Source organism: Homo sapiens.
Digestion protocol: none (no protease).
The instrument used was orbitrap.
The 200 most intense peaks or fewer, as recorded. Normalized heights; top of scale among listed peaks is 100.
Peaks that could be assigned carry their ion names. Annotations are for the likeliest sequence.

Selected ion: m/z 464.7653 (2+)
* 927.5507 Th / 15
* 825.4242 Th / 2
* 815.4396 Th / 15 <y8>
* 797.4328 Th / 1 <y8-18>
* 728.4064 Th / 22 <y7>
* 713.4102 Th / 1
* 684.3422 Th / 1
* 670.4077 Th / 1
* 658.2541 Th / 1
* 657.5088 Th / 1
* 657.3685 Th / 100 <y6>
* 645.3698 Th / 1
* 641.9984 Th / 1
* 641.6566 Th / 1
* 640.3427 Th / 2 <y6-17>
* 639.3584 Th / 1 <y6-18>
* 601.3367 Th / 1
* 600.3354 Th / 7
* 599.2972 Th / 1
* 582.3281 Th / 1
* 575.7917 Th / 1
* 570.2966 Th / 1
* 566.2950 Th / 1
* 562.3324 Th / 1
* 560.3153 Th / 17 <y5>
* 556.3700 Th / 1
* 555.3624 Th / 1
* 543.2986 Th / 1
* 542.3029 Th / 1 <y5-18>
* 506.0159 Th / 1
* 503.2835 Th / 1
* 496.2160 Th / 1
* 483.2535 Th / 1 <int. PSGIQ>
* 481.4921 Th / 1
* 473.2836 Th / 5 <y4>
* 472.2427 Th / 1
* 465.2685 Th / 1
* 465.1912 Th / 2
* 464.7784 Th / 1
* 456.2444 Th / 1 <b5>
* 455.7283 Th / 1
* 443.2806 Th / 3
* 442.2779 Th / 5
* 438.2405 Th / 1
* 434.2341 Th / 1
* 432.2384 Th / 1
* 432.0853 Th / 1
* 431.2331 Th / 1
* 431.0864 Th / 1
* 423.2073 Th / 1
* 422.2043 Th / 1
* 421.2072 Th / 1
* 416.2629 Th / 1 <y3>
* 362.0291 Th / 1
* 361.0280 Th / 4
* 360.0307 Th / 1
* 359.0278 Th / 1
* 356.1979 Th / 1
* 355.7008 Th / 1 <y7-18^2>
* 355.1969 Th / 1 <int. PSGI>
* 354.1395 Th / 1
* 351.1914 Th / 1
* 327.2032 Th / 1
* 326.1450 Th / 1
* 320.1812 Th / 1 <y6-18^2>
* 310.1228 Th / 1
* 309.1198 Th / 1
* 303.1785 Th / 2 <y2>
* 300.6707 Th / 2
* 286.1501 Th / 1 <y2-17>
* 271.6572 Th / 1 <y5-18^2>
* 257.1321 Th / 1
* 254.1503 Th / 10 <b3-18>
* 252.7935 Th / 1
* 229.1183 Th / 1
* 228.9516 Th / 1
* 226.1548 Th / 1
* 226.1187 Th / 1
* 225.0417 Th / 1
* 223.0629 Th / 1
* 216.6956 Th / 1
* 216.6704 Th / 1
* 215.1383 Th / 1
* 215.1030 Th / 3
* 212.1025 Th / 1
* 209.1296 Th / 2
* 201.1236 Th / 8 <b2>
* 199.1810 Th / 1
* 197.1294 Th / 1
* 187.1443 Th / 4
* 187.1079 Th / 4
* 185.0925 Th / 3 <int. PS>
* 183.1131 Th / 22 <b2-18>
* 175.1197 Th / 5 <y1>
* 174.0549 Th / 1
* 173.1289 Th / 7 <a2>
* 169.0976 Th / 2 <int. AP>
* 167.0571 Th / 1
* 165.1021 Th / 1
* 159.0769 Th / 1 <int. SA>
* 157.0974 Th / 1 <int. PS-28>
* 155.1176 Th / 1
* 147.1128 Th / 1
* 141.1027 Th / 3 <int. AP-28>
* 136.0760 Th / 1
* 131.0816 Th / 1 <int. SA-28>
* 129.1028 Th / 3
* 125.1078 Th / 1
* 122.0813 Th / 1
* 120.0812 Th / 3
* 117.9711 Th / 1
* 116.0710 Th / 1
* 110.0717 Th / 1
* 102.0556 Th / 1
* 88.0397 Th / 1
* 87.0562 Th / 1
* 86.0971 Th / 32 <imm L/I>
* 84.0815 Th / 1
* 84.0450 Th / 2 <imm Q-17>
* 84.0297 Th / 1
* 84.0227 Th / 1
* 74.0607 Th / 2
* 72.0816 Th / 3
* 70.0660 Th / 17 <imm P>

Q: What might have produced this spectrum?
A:
#1 LSAPSGIQR: confident, 99%

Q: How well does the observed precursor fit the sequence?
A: The deviation from the calculated m/z of 464.7642 is +2.4 ppm.

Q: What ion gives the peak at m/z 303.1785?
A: m/z 303.1785 is assigned as y2, that is, the last 2 residues (QR), charge 1+.

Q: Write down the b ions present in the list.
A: b2 and b5.

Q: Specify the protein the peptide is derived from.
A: Rho guanine nucleotide exchange factor 40 (ARHGEF40, Q8TER5), residues 167 to 175.